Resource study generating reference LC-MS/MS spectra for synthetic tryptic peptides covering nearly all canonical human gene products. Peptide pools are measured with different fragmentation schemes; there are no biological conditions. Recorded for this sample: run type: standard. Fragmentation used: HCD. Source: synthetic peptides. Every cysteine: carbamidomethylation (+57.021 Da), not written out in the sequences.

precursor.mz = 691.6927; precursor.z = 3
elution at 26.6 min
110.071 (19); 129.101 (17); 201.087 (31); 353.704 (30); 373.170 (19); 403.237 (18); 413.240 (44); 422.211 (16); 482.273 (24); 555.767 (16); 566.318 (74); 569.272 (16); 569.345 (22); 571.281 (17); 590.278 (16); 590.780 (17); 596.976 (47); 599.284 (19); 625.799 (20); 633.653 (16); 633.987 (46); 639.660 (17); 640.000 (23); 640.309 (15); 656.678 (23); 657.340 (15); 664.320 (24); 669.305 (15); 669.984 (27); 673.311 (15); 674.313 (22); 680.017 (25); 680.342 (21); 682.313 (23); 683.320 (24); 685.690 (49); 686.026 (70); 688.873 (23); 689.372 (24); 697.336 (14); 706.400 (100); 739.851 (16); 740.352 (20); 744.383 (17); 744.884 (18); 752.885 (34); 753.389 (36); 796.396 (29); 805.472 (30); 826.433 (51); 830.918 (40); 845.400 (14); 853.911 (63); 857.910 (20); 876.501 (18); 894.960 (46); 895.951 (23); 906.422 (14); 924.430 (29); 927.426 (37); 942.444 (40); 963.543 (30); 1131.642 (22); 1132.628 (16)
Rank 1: GVQHFQGSTPASAVHRPPLS, 99%
Modified residues: none | Formula: C91H141N29O27 | Cleavages seen: 12 of 19 | Neutral mass: 2072.056 Da
Annotated peaks:
110.071  H immonium
129.101  a2
353.704  y6++
403.237  y7++
413.240  y4
422.211  b4
482.273  y9++
555.767  b11++
566.318  y11++
569.272  b5
569.345  y5
590.278  b12-H2O++
590.780  b12-NH3++
596.976  y17+++
599.284  b12++
625.799  b13-H2O++
639.660  y18+++
680.342  y14-NH3++
685.690  parent-H2O+++
686.026  parent-NH3+++
688.873  y14++
689.372  y6-NH3
697.336  b6
706.400  y6
744.383  y15-NH3++
744.884  y15-NH3++ M+1
752.885  y15++
753.389  y15++ M+1
805.472  y7
826.433  y16++
830.918  b16++
876.501  y8
894.960  y17++
924.430  b9-H2O
942.444  b9
963.543  y9
1131.642  y11